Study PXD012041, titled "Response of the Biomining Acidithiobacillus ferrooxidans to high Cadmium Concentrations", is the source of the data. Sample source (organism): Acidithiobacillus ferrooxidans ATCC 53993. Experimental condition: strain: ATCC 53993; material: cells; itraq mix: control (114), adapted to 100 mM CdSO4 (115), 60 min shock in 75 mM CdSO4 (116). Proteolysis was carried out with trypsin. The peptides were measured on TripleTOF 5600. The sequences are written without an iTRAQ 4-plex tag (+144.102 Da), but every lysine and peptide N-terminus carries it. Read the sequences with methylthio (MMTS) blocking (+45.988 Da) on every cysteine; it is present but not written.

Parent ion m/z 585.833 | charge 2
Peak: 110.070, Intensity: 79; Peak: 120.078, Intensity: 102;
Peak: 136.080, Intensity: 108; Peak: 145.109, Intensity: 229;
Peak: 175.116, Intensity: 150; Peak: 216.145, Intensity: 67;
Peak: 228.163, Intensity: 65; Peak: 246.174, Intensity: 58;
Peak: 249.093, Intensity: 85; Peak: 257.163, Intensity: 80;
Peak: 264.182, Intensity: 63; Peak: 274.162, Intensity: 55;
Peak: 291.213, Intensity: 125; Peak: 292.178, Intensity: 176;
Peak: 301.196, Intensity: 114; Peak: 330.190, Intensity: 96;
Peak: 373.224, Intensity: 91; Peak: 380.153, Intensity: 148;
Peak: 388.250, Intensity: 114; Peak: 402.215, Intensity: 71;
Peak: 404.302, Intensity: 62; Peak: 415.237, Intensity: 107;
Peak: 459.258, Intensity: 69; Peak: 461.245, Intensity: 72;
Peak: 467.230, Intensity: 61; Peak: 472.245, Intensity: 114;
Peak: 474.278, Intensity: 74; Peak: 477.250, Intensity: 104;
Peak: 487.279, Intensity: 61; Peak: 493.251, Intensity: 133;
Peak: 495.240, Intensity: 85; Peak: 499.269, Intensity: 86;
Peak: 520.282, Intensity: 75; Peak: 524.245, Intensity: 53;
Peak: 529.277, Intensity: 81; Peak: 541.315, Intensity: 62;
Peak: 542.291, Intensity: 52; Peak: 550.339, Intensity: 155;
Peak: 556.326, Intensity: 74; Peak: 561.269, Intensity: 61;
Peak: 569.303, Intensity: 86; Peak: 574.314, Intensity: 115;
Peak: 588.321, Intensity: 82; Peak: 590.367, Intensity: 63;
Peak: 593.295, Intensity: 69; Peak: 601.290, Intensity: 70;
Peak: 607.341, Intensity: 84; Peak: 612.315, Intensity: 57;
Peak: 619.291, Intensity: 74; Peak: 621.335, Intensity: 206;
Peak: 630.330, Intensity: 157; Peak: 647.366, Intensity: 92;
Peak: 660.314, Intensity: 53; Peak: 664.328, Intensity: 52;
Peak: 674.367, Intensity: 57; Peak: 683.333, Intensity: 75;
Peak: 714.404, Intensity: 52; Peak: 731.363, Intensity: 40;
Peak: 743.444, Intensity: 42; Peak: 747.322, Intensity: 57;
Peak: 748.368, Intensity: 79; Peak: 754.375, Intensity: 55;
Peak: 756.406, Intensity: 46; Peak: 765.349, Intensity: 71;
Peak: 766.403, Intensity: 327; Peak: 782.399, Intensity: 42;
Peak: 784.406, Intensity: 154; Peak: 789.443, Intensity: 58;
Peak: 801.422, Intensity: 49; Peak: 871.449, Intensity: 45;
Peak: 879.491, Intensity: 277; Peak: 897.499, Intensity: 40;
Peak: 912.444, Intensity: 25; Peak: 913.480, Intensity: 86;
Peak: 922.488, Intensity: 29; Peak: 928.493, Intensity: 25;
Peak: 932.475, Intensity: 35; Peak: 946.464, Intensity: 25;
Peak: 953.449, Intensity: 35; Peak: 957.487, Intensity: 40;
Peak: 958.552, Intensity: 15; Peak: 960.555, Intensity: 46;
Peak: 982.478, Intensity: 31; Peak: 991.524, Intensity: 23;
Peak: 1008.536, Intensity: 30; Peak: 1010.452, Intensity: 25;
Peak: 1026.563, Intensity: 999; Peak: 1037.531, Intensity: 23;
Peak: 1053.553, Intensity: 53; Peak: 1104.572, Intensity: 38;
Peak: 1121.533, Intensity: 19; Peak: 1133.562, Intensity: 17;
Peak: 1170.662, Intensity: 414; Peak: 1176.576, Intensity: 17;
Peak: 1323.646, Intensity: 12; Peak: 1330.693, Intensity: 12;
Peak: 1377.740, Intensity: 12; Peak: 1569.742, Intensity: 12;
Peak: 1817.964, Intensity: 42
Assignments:
175.116 → y(1) +R
550.339 → y(4) +YLV
766.403 → y(6) +SE
879.491 → y(7) +I
292.178 → b(1) +F
621.335 → b(4) +ISE
784.406 → b(5) +Y
897.499 → b(6) +L
257.163 → y(2)-17
474.278 → b(3)-18
264.182 → a(1)
756.406 → a(5)
1170.662 → precursor
120.078 → imm. F
145.109 → whole tag
Best candidate: FISEYLVR (99%)
Mods: only the fixed ones | Elemental formula: C53[13C]3H87N12[15N]O14 | Theoretical neutral mass: 1169.6566 Da | Intensity explained: 29% | Source protein: cysteine-S-conjugate beta-lyase (DN052_07010, A0A2W1K7N8) | Location: 300-307 | Organism: Acidithiobacillus ferrooxidans | Measured neutral mass: 1169.651 Da